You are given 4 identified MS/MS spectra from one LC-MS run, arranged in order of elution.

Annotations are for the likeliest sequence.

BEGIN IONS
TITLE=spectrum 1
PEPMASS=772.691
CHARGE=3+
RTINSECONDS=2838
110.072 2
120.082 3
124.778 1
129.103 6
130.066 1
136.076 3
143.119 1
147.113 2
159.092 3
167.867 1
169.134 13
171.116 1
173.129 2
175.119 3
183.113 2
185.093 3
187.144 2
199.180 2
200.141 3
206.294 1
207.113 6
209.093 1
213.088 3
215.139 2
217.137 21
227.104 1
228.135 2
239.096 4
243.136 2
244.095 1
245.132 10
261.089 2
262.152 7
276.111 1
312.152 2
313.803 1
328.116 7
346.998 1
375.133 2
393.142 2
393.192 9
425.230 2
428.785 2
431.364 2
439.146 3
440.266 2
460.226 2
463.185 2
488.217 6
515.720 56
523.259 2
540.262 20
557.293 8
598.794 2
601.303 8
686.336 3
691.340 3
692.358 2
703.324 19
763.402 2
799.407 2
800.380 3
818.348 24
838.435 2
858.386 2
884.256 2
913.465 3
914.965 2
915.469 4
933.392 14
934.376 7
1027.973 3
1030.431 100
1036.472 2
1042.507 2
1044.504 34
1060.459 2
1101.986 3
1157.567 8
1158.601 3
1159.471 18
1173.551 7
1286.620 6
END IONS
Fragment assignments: 175.119 (y(1) +R), 262.152 (y(2) +S), 393.192 (y(3) +M), 540.262 (y(4) +F), 703.324 (y(5) +Y), 818.348 (y(6) +D), 933.392 (y(7) +D), 1030.431 (y(8) +P), 515.720 (y(8) 2+), 1159.471 (y(9) +E), 858.386 (y(14) 2+), 1036.472 (y(17) 2+ +ENL), 1101.986 (y(18) 2+ +M), 245.132 (b(2) +IM), 488.217 (b(4) +EN), 601.303 (b(5) +L), 915.469 (b(8) +KN[Deamidated]A), 1044.504 (b(9) +E), 1286.620 (b(11) +IE), 1027.973 (b(17) 2+), 217.137 (a(2)), 460.226 (a(4)), 185.093 (PD-CO internal), 200.141 (NL-CO internal), 209.093 (EP-H2O internal), 213.088 (PD internal), 215.139 (EI-CO internal), 227.104 (EP internal), 228.135 (NL internal), 243.136 (EI internal), 244.095 (EN internal), 261.089 (ME internal), 328.116 (PDD internal), 375.133 (MEN internal), 120.082 (imm(F)), 136.076 (imm(Y))
Peptide call: IMENLKN[Deamidated]AEIEPDDYFMSR
Confidence: 99%
Could also be: nothing close

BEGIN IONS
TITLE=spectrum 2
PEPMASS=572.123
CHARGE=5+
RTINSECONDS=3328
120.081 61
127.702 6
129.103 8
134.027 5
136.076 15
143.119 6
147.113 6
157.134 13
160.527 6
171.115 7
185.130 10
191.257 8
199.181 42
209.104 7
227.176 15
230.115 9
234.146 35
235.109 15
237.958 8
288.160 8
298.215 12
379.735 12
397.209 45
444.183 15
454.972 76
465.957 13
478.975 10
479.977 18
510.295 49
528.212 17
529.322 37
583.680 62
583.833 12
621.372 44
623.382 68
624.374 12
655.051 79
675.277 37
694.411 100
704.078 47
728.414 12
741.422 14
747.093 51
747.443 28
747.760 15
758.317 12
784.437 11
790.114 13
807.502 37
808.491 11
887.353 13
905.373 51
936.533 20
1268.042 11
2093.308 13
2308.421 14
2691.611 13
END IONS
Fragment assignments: 379.735 (y(7) 2+), 529.322 (y(14) 3+), 583.680 (y(15) 3+ +Y), 621.372 (y(16) 3+ +L), 655.051 (y(17) 3+ +T), 704.078 (y(18) 3+ +F), 747.093 (y(19) 3+ +E), 227.176 (b(2) +LL), 199.181 (a(2)), 120.081 (imm(F)), 136.076 (imm(Y))
Peptide call: LLDFQEFTLYLSTRKIEGARSVLR with an M+1 precursor
Confidence: 90%
Could also be: nothing close

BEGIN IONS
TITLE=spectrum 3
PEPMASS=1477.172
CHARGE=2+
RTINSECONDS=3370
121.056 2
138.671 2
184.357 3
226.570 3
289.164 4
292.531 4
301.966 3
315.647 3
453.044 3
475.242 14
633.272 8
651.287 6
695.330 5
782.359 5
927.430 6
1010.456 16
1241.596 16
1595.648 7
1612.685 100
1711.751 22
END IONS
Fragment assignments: 289.164 (y(2) +NR), 475.242 (y(3) +W), 695.330 (y(5) +GY), 782.359 (y(6) +S), 1010.456 (y(8) +NN), 1612.685 (y(13)), 1711.751 (y(14) +V), 651.287 (b(6)), 927.430 (b(8) +YL), 1241.596 (b(11) +SNI), 1595.648 (y(13)-NH3), 633.272 (b(6)-H2O)
Peptide call: AMAETFYLSNIVPQDFDNNSGYWNR with an M+1 precursor
Confidence: 90%
Could also be: nothing close

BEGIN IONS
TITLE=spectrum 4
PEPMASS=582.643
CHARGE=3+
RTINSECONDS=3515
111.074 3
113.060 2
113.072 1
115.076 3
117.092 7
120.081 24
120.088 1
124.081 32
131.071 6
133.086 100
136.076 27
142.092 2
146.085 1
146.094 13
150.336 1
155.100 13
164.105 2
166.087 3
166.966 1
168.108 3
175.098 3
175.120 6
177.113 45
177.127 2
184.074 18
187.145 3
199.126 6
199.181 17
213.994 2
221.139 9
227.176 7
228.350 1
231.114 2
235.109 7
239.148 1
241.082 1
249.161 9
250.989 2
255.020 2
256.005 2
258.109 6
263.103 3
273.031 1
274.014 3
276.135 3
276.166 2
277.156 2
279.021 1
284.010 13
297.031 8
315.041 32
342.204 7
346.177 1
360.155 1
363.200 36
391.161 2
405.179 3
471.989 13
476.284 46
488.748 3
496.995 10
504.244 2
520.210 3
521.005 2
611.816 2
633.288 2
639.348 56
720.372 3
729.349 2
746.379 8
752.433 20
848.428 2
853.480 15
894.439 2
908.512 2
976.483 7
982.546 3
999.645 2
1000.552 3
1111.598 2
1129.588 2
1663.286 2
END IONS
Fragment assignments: 175.120 (y(1) +R), 276.166 (y(2) +T), 363.200 (y(3) +S), 476.284 (y(4) +L), 639.348 (y(5) +Y), 752.433 (y(6) +L), 853.480 (y(7) +T), 1000.552 (y(8) +F), 1129.588 (y(9) +E), 227.176 (b(2) +LL), 342.204 (b(3) +D), 746.379 (b(6) +FQE), 346.177 (y(3)-NH3), 982.546 (y(8)-H2O), 729.349 (b(6)-NH3), 976.483 (b(8)-H2O), 199.181 (a(2)), 235.109 (DF-CO internal), 249.161 (LY-CO internal), 258.109 (QE internal), 263.103 (DF internal), 276.135 (FQ internal), 277.156 (LY internal), 391.161 (DFQ internal), 405.179 (FQE internal), 504.244 (LDFQ internal), 120.081 (imm(F)), 136.076 (imm(Y))
Peptide call: LLDFQEFTLYLSTR
Confidence: 99%
Could also be: nothing close

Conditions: The sample derives from Homo sapiens. Enzyme used for proteolysis: trypsin. The fragments were produced by HCD.